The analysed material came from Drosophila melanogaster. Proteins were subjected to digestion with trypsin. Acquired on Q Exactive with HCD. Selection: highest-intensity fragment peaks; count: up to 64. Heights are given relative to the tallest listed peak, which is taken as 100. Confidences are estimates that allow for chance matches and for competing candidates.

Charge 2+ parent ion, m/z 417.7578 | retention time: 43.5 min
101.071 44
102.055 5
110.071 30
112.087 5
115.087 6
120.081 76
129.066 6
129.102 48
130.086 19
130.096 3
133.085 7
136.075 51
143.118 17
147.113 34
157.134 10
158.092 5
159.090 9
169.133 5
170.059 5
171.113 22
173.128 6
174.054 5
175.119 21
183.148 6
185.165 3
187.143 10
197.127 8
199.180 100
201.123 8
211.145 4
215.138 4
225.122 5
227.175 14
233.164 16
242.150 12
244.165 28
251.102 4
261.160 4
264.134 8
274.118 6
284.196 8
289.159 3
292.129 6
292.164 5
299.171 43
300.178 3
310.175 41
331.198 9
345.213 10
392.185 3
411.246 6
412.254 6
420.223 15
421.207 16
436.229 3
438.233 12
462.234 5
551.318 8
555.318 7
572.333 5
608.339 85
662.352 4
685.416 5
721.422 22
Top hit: IIGLQYK
Estimated confidence: near certain
PTMs: none
Calculated monoisotopic mass: 833.5011 Da
Precursor mass error: -0.1 ppm
Matched intensity: 64%
Backbone bonds with an ion: 6 of 6
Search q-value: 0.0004
From protein: DNA topoisomerase 2 (Top2, P15348)
Protein positions: 493-499
Neutral mass: 833.501 Da
Stretches of unproven order: none
Peak identities:
| m/z | ion |
|---|---|
| 147.113 | y(1) |
| 310.175 | y(2) |
| 438.233 | y(3) |
| 551.318 | y(4) |
| 608.339 | y(5) |
| 721.422 | y(6) |
| 227.175 | b(2) |
| 284.196 | b(3) |
| 129.102 | y(1)-H2O |
| 130.086 | y(1)-NH3 |
| 292.164 | y(2)-H2O |
| 420.223 | y(3)-H2O |
| 421.207 | y(3)-NH3 |
| 199.180 | a(2) |
| 143.118 | int(IG-CO) |
| 171.113 | int(IG) |
| 242.150 | int(LQ) |
| 264.134 | int(QY-CO) |
| 292.129 | int(QY) |
| 299.171 | int(GLQ) |
| 412.254 | int(IGLQ) |
| 462.234 | int(GLQY) |
| 101.071 | immonium Q |
| 136.075 | immonium Y |